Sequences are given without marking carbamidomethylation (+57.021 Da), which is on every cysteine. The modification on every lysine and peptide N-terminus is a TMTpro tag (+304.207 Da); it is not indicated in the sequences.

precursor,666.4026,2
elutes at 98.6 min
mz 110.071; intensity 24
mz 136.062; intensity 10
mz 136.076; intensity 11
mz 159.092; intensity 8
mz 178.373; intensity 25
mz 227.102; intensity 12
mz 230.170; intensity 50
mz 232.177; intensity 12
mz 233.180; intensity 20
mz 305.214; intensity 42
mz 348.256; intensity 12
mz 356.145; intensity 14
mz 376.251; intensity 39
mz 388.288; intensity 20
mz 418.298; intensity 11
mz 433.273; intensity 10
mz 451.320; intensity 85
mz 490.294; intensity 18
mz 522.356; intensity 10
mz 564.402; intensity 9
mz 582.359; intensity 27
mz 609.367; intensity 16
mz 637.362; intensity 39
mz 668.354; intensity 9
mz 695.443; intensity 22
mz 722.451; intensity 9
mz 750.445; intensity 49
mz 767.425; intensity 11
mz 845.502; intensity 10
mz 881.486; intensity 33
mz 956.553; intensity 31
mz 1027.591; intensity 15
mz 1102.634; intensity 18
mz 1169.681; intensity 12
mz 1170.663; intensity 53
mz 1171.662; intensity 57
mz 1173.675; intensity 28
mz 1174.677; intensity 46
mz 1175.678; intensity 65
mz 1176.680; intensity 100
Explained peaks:
451.320: y1
582.359: y2
695.443: y3
956.553: y6
376.251: b1
433.273: b2
490.294: b3
637.362: b4
750.445: b5
881.486: b6
348.256: a1
609.367: a4
722.451: a5
305.214: whole tag
First choice: AGGFLMK - 0.99
Formula: C49[13C]14H104N10[15N]4O14S
Precursor error: -1.6 ppm
Matched intensity: 40%
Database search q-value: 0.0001
Protein match: Phosphoglycerate kinase 1 (Pgk1, P09411)
Position in protein: 185-191
Organism: Mus musculus
Measured neutral mass: 1330.791 Da
Order not fixed by the main ion series: none

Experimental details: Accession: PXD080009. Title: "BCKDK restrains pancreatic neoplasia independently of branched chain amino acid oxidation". The sample derives from Mus musculus. Recorded for this sample: material: pancreas tissue; extract: phosphopeptide enrichment (Fe-NTA). Digestion protease: trypsin. For these measurements the instrument was Orbitrap Fusion Lumos and fragmentation was done by HCD.